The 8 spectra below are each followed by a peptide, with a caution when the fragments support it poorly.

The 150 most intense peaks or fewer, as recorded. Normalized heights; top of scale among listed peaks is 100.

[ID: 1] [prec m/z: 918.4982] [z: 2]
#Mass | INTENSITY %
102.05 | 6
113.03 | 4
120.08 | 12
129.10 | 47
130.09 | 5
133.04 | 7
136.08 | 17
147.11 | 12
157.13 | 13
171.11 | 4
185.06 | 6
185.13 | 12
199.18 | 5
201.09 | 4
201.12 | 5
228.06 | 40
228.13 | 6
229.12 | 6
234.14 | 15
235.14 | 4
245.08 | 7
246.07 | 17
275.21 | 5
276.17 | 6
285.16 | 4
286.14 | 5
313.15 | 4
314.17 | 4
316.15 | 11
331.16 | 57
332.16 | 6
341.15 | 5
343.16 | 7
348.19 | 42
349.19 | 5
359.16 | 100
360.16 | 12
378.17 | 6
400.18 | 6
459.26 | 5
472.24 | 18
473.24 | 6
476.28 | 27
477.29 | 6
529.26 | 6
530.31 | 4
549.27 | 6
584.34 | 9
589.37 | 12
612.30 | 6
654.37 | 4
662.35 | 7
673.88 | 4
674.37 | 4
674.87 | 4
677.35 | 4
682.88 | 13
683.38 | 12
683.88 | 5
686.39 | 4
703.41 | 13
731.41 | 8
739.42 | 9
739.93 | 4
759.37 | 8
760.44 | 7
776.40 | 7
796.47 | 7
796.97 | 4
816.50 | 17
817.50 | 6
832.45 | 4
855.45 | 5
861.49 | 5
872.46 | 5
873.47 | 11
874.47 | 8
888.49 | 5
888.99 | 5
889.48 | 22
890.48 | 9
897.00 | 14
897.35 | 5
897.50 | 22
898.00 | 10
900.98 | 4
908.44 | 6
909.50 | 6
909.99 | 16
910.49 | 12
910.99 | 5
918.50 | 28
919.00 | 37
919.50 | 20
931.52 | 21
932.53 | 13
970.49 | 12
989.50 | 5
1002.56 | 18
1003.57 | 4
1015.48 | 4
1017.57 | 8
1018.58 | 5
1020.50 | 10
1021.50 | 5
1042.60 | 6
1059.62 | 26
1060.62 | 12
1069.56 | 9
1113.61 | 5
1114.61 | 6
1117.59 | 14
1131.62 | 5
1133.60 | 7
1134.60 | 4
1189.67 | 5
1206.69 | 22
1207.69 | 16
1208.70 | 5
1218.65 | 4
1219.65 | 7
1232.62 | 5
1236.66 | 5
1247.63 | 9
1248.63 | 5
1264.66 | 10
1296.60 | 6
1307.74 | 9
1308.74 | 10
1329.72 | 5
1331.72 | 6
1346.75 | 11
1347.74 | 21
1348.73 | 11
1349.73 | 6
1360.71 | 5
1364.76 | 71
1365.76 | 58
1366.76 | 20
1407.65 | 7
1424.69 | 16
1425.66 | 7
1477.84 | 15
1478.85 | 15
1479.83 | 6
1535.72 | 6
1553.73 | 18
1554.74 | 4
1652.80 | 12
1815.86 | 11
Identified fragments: 102.05 a1, 120.08 immonium F, 129.10 y1-H2O, 130.09 y1-NH3, 147.11 y1, 234.14 y2, 235.14 y2 isotope, 245.08 b2, 331.16 y3-NH3, 332.16 y3-NH3 isotope, 343.16 internal-DLN, 348.19 y3, 349.19 y3 isotope, 459.26 y4-NH3, 476.28 y4, 477.29 y4 isotope, 530.31 y9++, 589.37 y5, 654.37 y11++, 673.88 y12-H2O++, 674.37 y12-NH3++, 674.87 y12-NH3++ isotope, 682.88 y12++, 683.38 y12++ isotope, 683.88 y12++ 2nd isotope, 686.39 y6-NH3, 703.41 y6, 739.42 y13++, 739.93 y13++ isotope, 816.50 y7, 817.50 y7 isotope, 909.50 parent-NH3++, 909.99 parent-NH3++ isotope, 910.49 parent-NH3++ 2nd isotope, 910.99 parent-NH3++ 3rd isotope, 931.52 y8, 932.53 y8 isotope, 1042.60 y9-NH3, 1059.62 y9, 1060.62 y9 isotope, 1189.67 y10-NH3, 1206.69 y10, 1207.69 y10 isotope, 1208.70 y10 2nd isotope, 1307.74 y11, 1308.74 y11 isotope, 1346.75 y12-H2O, 1347.74 y12-NH3, 1348.73 y12-NH3 isotope, 1349.73 y12-NH3 2nd isotope, 1364.76 y12, 1365.76 y12 isotope, 1366.76 y12 2nd isotope, 1477.84 y13, 1478.85 y13 isotope, 1479.83 y13 2nd isotope
Call: (+42.01)-SDLIGTFKDLNIKNSK at M+1 0.99
Mods: acetylation on the N-terminus
Neutral mass: 1834.982 Da (M+1 peak)

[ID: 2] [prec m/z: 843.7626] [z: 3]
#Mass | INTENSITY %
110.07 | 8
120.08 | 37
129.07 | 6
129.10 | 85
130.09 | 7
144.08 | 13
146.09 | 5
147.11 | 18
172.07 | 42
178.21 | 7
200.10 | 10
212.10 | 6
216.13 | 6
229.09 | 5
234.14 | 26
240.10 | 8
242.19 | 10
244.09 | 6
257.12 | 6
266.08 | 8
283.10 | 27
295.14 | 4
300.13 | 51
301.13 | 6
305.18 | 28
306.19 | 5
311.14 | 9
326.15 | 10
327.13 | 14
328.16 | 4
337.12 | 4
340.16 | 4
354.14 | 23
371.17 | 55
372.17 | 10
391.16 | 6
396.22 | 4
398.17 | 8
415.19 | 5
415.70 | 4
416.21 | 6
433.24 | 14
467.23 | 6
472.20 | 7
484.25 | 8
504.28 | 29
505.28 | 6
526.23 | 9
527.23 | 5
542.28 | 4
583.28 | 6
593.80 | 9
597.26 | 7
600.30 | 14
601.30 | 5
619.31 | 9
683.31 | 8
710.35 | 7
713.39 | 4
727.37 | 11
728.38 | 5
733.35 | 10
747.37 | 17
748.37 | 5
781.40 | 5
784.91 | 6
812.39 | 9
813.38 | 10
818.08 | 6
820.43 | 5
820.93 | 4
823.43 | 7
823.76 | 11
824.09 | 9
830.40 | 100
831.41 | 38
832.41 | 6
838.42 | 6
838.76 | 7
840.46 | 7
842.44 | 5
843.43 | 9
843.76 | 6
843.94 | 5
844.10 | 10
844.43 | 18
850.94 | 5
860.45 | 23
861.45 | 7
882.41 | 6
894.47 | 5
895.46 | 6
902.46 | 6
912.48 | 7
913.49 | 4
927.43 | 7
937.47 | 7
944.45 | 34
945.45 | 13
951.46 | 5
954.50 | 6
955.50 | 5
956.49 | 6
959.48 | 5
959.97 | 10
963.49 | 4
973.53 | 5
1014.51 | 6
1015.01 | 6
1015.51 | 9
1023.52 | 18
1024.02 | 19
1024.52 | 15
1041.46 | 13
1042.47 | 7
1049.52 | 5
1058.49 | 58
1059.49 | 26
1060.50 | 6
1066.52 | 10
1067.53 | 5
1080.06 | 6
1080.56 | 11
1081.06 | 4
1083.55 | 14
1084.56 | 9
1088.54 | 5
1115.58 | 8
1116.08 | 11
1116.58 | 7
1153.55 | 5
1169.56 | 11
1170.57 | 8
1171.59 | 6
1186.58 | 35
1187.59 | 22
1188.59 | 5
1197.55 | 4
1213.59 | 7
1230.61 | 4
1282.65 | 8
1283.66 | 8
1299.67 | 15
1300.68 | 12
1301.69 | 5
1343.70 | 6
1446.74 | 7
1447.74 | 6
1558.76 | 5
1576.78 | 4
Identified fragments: 120.08 immonium F, 129.10 y1-H2O, 130.09 y1-NH3, 147.11 y1, 200.10 internal-AQ, 212.10 internal-NP, 216.13 y2-H2O, 229.09 internal-NN, 234.14 y2, 242.19 internal-IK, 244.09 internal-NE, 305.18 y3, 306.19 y3 isotope, 326.15 internal-NNP, 327.13 internal-PND, 391.16 internal-NEF, 398.17 internal-PNDA, 415.70 y8++, 416.21 y4-NH3, 433.24 y4, 472.20 internal-DLNE, 504.28 y5, 505.28 y5 isotope, 526.23 internal-PNDAQ, 527.23 internal-PNDAQ isotope, 542.28 b9++, 593.80 y11++, 597.26 internal-PNDAQA, 619.31 y6, 727.37 b6, 728.38 b6 isotope, 733.35 y7, 784.91 b13-NH3++, 812.39 y8-H2O, 813.38 y8-NH3, 823.43 b7-NH3, 830.40 y8, 831.41 y8 isotope, 832.41 y8 2nd isotope, 840.46 b7, 843.76 parent+++, 844.10 parent+++ isotope, 844.43 parent+++ 2nd isotope, 927.43 y9-NH3, 937.47 b8-NH3, 944.45 y9, 945.45 y9 isotope, 954.50 b8, 955.50 b8 isotope, 956.49 b8 2nd isotope, 959.48 y17++, 959.97 y17++ isotope, 1014.51 y18-H2O++, 1015.01 y18-H2O++ isotope, 1015.51 y18-H2O++ 2nd isotope, 1023.52 y18++, 1024.02 y18++ isotope, 1024.52 y18++ 2nd isotope, 1041.46 y10-NH3, 1042.47 y10-NH3 isotope, 1058.49 y10, 1059.49 y10 isotope, 1060.50 y10 2nd isotope, 1066.52 b9-NH3, 1067.53 b9-NH3 isotope, 1080.06 y19++, 1080.56 y19++ isotope, 1081.06 y19++ 2nd isotope, 1083.55 b9, 1084.56 b9 isotope, 1115.58 y20++, 1116.08 y20++ isotope, 1116.58 y20++ 2nd isotope, 1169.56 y11-NH3, 1170.57 y11-NH3 isotope, 1171.59 y11-NH3 2nd isotope, 1186.58 y11, 1187.59 y11 isotope, 1188.59 y11 2nd isotope, 1213.59 b10-NH3, 1230.61 b10, 1282.65 y12-NH3, 1283.66 y12-NH3 isotope, 1299.67 y12, 1300.68 y12 isotope, 1301.69 y12 2nd isotope, 1343.70 b11, 1446.74 y13, 1447.74 y13 isotope, 1558.76 y14-NH3
Call: (+42.01)-QQ(+0.98)AIKDLNEFLKNNPNDAQASK 0.70; alternatively (+42.01)-Q(+0.98)QAIKDLNEFLKNNPNDAQASK 0.25
Positional isomers that this scan does not fully resolve.
Neutral mass: 2528.266 Da

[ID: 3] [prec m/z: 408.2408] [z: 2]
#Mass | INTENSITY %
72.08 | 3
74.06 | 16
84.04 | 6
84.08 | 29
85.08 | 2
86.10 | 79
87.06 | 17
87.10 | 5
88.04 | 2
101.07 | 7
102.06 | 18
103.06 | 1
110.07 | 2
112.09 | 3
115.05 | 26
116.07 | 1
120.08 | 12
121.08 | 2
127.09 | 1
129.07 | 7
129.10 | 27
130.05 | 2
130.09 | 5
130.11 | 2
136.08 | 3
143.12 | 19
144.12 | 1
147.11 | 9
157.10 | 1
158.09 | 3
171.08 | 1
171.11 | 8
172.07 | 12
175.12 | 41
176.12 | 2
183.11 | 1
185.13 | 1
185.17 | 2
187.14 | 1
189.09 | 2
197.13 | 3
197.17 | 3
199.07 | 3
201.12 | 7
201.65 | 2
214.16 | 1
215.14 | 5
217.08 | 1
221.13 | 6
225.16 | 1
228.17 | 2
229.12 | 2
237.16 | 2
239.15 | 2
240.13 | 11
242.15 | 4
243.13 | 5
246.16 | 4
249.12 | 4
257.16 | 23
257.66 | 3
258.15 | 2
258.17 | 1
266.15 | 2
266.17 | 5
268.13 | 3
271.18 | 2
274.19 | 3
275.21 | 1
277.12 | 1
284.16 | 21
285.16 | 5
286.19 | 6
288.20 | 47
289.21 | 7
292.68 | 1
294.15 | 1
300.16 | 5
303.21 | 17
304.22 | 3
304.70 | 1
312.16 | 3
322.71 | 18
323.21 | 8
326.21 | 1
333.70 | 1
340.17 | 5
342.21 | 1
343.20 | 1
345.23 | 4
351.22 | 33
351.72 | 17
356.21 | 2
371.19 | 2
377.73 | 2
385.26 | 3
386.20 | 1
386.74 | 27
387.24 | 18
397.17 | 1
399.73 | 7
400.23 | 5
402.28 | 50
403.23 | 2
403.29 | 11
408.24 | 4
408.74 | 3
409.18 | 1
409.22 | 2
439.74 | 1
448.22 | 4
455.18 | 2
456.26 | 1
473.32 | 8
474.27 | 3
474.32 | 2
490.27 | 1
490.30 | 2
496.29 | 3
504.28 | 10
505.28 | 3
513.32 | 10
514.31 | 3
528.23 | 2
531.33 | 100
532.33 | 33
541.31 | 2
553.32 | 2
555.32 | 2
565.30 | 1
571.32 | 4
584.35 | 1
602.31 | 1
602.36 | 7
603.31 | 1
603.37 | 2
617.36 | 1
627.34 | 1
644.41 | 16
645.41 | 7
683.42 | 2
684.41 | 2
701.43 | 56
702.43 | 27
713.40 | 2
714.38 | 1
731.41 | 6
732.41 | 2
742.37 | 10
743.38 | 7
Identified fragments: 72.08 immonium V, 84.04 immonium E-H2O, 84.08 immonium K-NH3, 85.08 immonium K-NH3 isotope, 86.10 immonium L/I, 87.10 immonium L/I isotope, 102.06 immonium E, 103.06 immonium E isotope, 112.09 immonium R-NH3, 143.12 internal-GL-CO, 144.12 internal-GL-CO isotope, 158.09 y1-NH3, 171.08 b2, 171.11 internal-GL, 175.12 y1, 176.12 y1 isotope, 201.12 internal-EV-CO, 215.14 internal-LE-CO, 228.17 internal-VK, 229.12 internal-EV, 243.13 internal-LE, 257.16 y4-H2O++, 257.66 y4-H2O++ isotope, 258.17 y4-H2O++ 2nd isotope, 266.15 b3-H2O, 266.17 y4++, 284.16 b3, 286.19 y2-NH3, 300.16 internal-GLE, 303.21 y2, 304.22 y2 isotope, 322.71 y5++, 323.21 y5++ isotope, 342.21 y6-H2O++, 351.22 y6++, 351.72 y6++ isotope, 385.26 y3-NH3, 402.28 y3, 403.29 y3 isotope, 513.32 y4-H2O, 531.33 y4, 532.33 y4 isotope, 644.41 y5, 645.41 y5 isotope, 683.42 y6-H2O, 684.41 y6-NH3, 701.43 y6, 702.43 y6 isotope
Call: (+42.01)-AGLEVKR at M+1 0.90
Mods: acetylation on the N-terminus
Neutral mass: 814.467 Da (M+1 peak)

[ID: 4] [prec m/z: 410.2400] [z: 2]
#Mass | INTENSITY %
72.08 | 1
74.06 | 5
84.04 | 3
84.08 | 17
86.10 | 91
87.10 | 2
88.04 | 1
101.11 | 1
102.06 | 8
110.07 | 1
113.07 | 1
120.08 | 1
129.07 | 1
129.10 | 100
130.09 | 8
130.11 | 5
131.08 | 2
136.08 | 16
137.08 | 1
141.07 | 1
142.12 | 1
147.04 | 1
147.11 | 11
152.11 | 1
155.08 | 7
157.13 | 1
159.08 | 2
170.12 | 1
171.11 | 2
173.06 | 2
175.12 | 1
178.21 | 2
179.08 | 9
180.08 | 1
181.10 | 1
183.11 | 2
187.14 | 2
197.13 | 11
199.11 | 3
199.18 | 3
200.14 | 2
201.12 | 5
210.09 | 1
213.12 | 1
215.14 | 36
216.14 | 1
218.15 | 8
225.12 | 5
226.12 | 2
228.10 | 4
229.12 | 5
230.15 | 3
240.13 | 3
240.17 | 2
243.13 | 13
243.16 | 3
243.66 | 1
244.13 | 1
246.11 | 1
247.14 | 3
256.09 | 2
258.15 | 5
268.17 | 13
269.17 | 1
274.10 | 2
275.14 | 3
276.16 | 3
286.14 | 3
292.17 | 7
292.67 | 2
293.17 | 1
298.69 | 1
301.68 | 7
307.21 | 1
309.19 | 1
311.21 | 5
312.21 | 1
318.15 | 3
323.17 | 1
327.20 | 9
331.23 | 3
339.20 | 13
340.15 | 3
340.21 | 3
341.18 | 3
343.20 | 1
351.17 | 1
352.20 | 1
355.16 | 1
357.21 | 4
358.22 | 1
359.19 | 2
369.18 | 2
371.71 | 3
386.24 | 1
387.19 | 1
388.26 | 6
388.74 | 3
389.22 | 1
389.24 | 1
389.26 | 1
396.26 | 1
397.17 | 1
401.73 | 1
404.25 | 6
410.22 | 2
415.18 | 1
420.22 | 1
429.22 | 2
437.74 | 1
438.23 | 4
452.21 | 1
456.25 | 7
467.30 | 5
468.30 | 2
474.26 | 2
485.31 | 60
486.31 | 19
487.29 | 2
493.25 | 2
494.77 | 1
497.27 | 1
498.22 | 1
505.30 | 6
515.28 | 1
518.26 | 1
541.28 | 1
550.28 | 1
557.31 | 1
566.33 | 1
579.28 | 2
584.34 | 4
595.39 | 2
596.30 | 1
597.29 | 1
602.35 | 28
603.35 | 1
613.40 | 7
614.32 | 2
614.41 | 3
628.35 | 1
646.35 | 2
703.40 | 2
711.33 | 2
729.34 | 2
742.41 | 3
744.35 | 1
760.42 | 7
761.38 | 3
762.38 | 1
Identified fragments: 84.08 immonium K-NH3, 86.10 immonium L/I, 87.10 immonium L/I isotope, 101.11 immonium K, 129.10 y1-H2O, 130.09 y1-NH3, 130.11 y1-H2O isotope, 136.08 immonium Y, 137.08 immonium Y isotope, 147.11 y1, 200.14 y2-H2O, 201.12 y2-NH3, 218.15 y2, 243.16 y5++, 243.66 y5++ isotope, 268.17 internal-PGL, 269.17 internal-PGL isotope, 292.17 b5-H2O++, 298.69 y6-NH3++, 307.21 y6++, 331.23 y3, 339.20 internal-PGLA, 340.21 internal-PGLA isotope, 388.26 y4, 396.26 internal-KPGL, 485.31 y5, 486.31 y5 isotope, 613.40 y6, 614.41 y6 isotope
Call: (+42.01)-YKPGLAK at M+1 0.90
Mods: acetylation on the N-terminus
Neutral mass: 818.465 Da (M+1 peak)

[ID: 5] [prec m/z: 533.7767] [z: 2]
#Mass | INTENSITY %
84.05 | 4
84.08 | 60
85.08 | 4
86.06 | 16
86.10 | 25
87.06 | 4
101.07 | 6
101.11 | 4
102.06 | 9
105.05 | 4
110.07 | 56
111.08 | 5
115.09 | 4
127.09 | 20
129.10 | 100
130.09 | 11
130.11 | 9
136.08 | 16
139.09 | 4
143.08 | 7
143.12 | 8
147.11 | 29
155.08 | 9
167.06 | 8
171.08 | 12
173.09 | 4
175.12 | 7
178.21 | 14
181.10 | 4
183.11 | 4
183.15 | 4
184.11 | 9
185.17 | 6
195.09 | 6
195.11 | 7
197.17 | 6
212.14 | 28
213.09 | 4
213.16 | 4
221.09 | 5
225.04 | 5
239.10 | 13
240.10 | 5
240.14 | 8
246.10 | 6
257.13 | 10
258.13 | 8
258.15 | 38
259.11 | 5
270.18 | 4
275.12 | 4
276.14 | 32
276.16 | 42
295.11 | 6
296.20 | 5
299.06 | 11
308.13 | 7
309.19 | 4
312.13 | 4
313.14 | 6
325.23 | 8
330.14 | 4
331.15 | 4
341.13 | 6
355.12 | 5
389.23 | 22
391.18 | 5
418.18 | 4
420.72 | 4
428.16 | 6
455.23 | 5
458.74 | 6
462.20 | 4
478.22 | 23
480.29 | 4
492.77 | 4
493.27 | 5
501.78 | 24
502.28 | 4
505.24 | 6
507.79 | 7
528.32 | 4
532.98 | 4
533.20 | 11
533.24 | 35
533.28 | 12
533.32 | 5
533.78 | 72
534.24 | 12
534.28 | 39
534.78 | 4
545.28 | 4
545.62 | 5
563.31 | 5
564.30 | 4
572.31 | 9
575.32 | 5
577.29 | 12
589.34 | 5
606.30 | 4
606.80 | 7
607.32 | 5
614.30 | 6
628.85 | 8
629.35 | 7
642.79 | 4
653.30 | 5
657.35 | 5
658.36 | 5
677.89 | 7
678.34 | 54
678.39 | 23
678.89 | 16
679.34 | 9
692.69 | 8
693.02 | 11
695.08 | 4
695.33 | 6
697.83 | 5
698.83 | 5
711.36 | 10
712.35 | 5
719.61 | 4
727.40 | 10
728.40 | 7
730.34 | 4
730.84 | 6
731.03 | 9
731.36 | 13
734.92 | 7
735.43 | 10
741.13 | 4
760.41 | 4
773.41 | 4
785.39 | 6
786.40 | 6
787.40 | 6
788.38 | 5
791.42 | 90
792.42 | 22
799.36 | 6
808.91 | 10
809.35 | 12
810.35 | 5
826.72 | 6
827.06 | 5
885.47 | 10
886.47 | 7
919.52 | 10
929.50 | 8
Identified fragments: 84.05 immonium E-H2O, 84.08 immonium K-NH3, 85.08 immonium K-NH3 isotope, 86.10 immonium L/I, 101.11 immonium K, 102.06 immonium E, 129.10 y1-H2O, 130.09 y1-NH3, 130.11 y1-H2O isotope, 147.11 y1, 212.14 b2-CH4SO, 258.15 y2-H2O, 259.11 b2-NH3, 276.14 b2, 276.16 y2, 325.23 b3-CH4SO, 389.23 b3, 391.18 y3, 478.22 y4, 501.78 parent-CH4SO++, 502.28 parent-CH4SO++ isotope, 533.78 parent++, 534.28 parent++ isotope, 534.78 parent++ 2nd isotope, 572.31 b5-NH3, 577.29 y5, 589.34 b5, 678.34 y6, 679.34 y6 isotope, 727.40 b7-CH4SO, 728.40 b7-CH4SO isotope, 919.52 y8
Call: M(+15.99)KLTVSDEK 0.99
Mods: oxidation on M1
Neutral mass: 1065.539 Da

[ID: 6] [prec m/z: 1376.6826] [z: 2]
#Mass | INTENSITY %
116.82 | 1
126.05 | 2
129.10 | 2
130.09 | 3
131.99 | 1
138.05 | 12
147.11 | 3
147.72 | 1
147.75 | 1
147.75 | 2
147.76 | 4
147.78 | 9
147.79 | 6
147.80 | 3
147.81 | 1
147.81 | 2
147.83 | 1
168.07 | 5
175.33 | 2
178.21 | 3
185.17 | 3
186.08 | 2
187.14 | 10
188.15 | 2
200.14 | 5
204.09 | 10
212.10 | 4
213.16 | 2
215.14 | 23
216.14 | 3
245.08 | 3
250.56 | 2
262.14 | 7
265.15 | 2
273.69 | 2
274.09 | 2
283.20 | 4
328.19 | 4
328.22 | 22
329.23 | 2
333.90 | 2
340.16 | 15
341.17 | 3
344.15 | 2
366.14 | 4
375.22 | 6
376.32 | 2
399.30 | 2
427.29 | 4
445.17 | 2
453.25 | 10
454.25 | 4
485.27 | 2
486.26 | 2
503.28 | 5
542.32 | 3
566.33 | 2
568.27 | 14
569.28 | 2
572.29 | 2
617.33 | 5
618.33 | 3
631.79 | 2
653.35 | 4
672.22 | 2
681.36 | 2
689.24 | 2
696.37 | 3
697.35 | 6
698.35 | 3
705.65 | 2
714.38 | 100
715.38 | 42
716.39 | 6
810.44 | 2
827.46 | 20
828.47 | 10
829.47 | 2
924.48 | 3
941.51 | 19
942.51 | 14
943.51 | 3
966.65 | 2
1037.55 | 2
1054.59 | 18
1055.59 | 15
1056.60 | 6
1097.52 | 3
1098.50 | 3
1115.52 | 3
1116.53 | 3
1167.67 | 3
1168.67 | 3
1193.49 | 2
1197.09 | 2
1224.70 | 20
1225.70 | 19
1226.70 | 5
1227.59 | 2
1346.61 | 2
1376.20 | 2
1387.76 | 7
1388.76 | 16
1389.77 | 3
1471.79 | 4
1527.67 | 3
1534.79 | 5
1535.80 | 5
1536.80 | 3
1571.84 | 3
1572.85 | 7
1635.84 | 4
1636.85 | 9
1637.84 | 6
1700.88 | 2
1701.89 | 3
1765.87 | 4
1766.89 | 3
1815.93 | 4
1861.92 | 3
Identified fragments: 129.10 y1-H2O, 130.09 y1-NH3, 147.11 y1, 185.17 internal-LV-CO, 187.14 a2, 188.15 a2 isotope, 212.10 internal-PN, 213.16 internal-LV, 215.14 b2, 216.14 b2 isotope, 245.08 internal-DE, 262.14 y2, 328.19 internal-LVD, 328.22 b3, 329.23 b3 isotope, 340.16 internal-PNQ, 341.17 internal-PNQ isotope, 344.15 internal-VDE, 375.22 y3, 399.30 a4, 427.29 b4, 445.17 internal-ESNN, 453.25 internal-LPNQ, 454.25 internal-LPNQ isotope, 485.27 y4-H2O, 486.26 y4-NH3, 503.28 y4, 542.32 b5, 568.27 internal-PNQID, 569.28 internal-PNQID isotope, 617.33 y5, 618.33 y5 isotope, 653.35 b6-H2O, 696.37 y6-H2O, 697.35 y6-NH3, 698.35 y6-NH3 isotope, 714.38 y6, 715.38 y6 isotope, 716.39 y6 2nd isotope, 827.46 y7, 828.47 y7 isotope, 829.47 y7 2nd isotope, 924.48 y8-NH3, 941.51 y8, 942.51 y8 isotope, 943.51 y8 2nd isotope, 1054.59 y9, 1055.59 y9 isotope, 1056.60 y9 2nd isotope, 1097.52 b10-H2O, 1098.50 b10-NH3, 1115.52 b10, 1116.53 b10 isotope, 1167.67 y10, 1168.67 y10 isotope, 1224.70 y11, 1225.70 y11 isotope, 1226.70 y11 2nd isotope, 1387.76 y12, 1388.76 y12 isotope, 1389.77 y12 2nd isotope, 1534.79 y13, 1535.80 y13 isotope, 1536.80 y13 2nd isotope, 1571.84 y14-CH4SO, 1572.85 y14-CH4SO isotope, 1635.84 y14, 1636.85 y14 isotope, 1637.84 y14 2nd isotope, 1700.88 y15-CH4SO, 1701.89 y15-CH4SO isotope
Call: TLLVDESNNETM(+15.99)YGLLNLPNQIDK at M+2 0.95
Mods: oxidation on M12
Neutral mass: 2751.351 Da (M+2 peak)

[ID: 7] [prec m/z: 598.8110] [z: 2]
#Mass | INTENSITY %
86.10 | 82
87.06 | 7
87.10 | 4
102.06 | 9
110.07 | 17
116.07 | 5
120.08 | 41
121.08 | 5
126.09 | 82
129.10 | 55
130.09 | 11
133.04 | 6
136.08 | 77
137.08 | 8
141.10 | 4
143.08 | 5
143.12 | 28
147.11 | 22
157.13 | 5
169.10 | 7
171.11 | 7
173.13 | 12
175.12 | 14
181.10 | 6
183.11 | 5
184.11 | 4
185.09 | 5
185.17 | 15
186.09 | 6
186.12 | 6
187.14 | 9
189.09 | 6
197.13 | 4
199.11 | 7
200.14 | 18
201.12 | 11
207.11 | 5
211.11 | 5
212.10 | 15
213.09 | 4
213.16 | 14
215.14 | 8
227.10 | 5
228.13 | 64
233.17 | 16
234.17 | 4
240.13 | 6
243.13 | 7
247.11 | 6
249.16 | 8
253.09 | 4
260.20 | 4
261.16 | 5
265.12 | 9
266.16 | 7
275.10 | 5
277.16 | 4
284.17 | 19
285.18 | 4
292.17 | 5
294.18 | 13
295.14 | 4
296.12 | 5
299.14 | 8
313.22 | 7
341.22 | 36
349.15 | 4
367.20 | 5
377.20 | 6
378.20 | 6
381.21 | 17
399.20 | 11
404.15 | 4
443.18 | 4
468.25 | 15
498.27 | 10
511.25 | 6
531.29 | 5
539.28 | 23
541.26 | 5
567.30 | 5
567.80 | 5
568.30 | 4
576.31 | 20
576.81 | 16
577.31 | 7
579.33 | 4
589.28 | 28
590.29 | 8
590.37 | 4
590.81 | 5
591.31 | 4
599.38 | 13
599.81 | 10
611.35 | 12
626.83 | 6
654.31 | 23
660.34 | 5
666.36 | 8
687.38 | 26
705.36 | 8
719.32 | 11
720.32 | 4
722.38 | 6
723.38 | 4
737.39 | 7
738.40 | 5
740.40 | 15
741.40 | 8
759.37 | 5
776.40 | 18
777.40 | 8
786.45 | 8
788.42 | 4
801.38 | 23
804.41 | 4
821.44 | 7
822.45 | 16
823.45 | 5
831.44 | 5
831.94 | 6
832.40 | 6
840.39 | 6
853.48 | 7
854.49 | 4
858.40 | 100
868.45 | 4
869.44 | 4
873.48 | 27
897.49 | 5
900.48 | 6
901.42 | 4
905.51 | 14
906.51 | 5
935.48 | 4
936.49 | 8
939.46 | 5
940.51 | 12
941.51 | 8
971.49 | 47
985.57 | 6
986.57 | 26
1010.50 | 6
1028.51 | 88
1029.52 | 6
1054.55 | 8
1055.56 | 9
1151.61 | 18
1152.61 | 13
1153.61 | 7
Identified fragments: no ion series assigned
Call: none found
Neutral mass: 1195.607 Da

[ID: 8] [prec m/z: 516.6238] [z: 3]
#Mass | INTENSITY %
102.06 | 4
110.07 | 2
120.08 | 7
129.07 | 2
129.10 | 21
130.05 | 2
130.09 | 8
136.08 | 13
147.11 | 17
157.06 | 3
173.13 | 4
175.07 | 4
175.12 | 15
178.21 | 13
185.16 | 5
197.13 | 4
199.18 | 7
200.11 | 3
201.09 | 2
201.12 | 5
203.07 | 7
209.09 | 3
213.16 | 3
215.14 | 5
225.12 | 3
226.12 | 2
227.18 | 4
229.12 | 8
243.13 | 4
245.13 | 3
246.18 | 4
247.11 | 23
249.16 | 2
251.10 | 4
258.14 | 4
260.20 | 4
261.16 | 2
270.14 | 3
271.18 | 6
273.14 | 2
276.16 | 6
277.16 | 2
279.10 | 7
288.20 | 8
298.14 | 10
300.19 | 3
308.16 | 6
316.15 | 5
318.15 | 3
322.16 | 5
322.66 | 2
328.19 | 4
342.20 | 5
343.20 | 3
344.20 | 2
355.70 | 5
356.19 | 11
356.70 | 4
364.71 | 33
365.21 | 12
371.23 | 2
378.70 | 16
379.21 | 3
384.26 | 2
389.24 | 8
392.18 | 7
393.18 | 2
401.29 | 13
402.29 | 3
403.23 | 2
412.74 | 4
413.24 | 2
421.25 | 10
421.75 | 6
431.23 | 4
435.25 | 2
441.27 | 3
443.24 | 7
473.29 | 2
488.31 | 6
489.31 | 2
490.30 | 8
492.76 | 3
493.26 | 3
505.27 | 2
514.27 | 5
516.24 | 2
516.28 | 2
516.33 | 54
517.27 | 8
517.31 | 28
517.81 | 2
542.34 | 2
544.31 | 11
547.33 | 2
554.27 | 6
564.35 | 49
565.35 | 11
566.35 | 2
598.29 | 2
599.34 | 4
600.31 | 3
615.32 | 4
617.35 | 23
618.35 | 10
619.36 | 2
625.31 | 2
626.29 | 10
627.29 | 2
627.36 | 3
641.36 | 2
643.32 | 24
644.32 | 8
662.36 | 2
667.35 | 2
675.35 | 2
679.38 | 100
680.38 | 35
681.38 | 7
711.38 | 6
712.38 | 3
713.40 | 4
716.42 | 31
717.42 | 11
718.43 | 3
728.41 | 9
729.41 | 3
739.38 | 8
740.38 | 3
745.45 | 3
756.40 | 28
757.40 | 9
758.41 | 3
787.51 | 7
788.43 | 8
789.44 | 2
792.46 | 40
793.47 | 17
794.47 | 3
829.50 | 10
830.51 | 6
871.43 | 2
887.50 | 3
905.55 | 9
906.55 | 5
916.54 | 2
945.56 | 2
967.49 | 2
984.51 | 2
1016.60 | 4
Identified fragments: 102.06 immonium E, 136.08 immonium Y, 175.12 y1, 271.18 y2-NH3, 288.20 y2, 342.20 internal-LID, 384.26 y3-NH3, 392.18 internal-IDY, 393.18 internal-IDY isotope, 401.29 y3, 402.29 y3 isotope, 505.27 internal-LIDY, 544.31 y9-H2O++, 547.33 y4-NH3, 564.35 y4, 565.35 y4 isotope, 566.35 y4 2nd isotope, 662.36 y5-NH3, 679.38 y5, 680.38 y5 isotope, 681.38 y5 2nd isotope, 792.46 y6, 793.47 y6 isotope, 794.47 y6 2nd isotope, 905.55 y7, 906.55 y7 isotope
Call: (+42.01)-RKDAELIDYLIR at M+1 0.99
Mods: acetylation on the N-terminus
Neutral mass: 1546.850 Da (M+1 peak)

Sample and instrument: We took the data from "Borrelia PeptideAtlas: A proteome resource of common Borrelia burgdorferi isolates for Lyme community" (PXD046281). The specimen is from Borreliella burgdorferi.